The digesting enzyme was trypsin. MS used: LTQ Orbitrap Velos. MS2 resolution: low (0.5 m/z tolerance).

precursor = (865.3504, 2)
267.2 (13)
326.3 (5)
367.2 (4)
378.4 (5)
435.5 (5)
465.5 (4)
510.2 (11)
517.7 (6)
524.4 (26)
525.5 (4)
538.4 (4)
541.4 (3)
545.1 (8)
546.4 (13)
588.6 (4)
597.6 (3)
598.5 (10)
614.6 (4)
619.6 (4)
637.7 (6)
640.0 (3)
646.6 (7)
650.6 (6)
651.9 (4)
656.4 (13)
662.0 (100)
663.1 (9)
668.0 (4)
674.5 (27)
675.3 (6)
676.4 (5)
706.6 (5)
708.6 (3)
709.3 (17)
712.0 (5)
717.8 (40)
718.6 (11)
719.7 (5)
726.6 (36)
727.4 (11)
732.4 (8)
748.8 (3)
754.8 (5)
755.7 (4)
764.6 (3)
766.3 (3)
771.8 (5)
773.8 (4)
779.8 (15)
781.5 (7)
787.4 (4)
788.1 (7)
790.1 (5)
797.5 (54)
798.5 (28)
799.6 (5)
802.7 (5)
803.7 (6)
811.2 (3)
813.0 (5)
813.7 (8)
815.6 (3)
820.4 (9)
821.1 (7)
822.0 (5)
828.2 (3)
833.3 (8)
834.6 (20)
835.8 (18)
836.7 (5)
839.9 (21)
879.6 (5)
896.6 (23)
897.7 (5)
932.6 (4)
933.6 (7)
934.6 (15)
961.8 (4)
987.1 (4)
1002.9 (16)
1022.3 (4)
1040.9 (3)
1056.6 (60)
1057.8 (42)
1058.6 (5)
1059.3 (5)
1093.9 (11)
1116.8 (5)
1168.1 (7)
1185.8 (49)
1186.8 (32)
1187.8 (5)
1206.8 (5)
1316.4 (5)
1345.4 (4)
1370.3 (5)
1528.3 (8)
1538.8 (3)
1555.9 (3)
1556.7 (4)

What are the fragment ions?
mz,ion
524.4,y4
525.5,y4 13C
656.4,b5-H2O
662.0,y10++
674.5,b5
675.3,b5 13C
726.6,y11++
797.5,y6
798.5,y6 13C
834.6,b6
879.6,y7-NH3
896.6,y7
897.7,y7 13C
933.6,b7
1056.6,y8
1057.8,y8 13C
1185.8,y9
1186.8,y9 13C

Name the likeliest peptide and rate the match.
  YDEHEC(+57.02)VC(+57.02)IYEGR: 0.99

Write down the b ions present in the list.
b5, b6 and b7.

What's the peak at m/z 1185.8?
Peak m/z 1185.8 -> y9: the last 9 residues (ECVCIYEGR), charge 1+.